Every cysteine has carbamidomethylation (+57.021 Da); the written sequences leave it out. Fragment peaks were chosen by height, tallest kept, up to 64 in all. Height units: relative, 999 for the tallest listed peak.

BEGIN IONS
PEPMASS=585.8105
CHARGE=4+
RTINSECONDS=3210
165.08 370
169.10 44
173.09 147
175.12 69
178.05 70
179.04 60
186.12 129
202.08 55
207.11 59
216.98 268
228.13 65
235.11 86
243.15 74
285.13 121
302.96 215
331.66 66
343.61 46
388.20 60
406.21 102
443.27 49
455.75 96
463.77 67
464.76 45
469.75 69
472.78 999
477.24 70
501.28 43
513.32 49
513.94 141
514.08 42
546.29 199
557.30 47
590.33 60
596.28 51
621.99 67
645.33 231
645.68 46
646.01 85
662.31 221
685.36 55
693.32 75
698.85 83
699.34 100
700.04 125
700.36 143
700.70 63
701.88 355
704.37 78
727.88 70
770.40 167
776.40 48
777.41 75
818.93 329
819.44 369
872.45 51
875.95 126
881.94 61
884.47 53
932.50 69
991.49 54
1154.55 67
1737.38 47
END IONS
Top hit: GGKYAINPHLTEDQRFPQLR - 0.99
PTMs: none
Formula: C104H162N32O30
Monoisotopic mass: 2339.2135 Da
Error: -0.2 ppm
Matched intensity: 59%
Bond coverage: 12 of 19
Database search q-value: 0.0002
Protein match: RNA-binding protein NOB1 (NOB1, Q9ULX3)
Protein positions: 331-350
Species: Homo sapiens
Precursor neutral mass: 2339.213 Da
Order not fixed by the main ion series: T11-D13, Q14-F16, P17-L19
Fragment ions: 175.12 y1 | 513.32 y4 | 472.78 y7^2+ | 645.33 y10^2+ | 701.88 y11^2+ | 770.40 y12^2+ | 513.94 y12^3+ | 818.93 y13^2+ | 546.29 y13^3+ | 875.95 y14^2+ | 932.50 y15^2+ | 645.68 y16^3+ | 700.04 y17^3+ | 557.30 y18^4+ | 243.15 b3 | 406.21 b4 | 477.24 b5 | 590.33 b6 | 704.37 b7 | 469.75 b9^2+ | 698.85 b13^2+ | 388.20 b4-18 | 186.12 internal GK | 207.11 internal YA-28 | 228.13 internal IN | 235.11 internal YA | 693.32 internal PHLTED | 646.01 y16^3+ isotope | 819.44 y13^2+ isotope

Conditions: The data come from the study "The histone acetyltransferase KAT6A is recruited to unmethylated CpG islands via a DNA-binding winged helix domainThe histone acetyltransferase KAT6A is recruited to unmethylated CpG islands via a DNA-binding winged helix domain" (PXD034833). Species of origin: Homo sapiens. Sample details: strain: HEK293; material: cells; extract: FLAG immunoprecipitation. Protein cleavage by trypsin. Run on Q Exactive HF, fragmented with HCD.